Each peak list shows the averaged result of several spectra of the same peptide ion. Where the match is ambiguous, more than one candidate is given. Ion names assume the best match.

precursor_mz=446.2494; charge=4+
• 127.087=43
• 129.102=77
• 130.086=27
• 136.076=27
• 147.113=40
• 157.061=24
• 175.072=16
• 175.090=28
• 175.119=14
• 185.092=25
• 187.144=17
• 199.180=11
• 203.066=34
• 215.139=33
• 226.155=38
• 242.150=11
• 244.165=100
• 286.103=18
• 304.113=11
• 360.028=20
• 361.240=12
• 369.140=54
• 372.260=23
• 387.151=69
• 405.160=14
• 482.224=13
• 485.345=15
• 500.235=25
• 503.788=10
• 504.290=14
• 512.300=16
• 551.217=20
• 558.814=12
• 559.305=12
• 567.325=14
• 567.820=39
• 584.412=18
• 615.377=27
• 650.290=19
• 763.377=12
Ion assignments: {"y(1) +K": 147.113, "y(2) +P": 244.165, "y(3) +K": 372.260, "y(4) +I": 485.345, "y(5) +V": 584.412, "y(6)^2+ +H": 361.240, "y(9)^2+ +NST": 512.300, "b(2) +SD": 203.066, "b(3) +T": 304.113, "b(4) +T": 405.160, "y(1)-H2O": 129.102, "y(1)-NH3": 130.086, "y(2)-H2O": 226.155, "y(9)-NH3^2+": 503.788, "y(10)-H2O^2+": 567.325, "y(10)-NH3^2+": 567.820, "b(3)-H2O": 286.103, "b(4)-H2O": 387.151, "b(5)-H2O": 500.235, "a(2)": 175.072, "internal-TI-CO": 187.144, "internal-TI": 215.139, "internal-LQ": 242.150}
Plausible peptides:
#1 SDTTILQNSTHVIKPK (prob. 99%)
Mods: none | Elemental formula: C77H132N22O26 | Intensity explained: 64% | Bonds covered: 10 of 15 | From protein: 2-methylcitrate synthase (prpC, P31660) | Position in protein: 2-17 | Residues whose order the peaks leave open: S1-D2, I5-Q7, N8-T10

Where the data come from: Species of origin: Escherichia coli. Precursors were fragmented using HCD.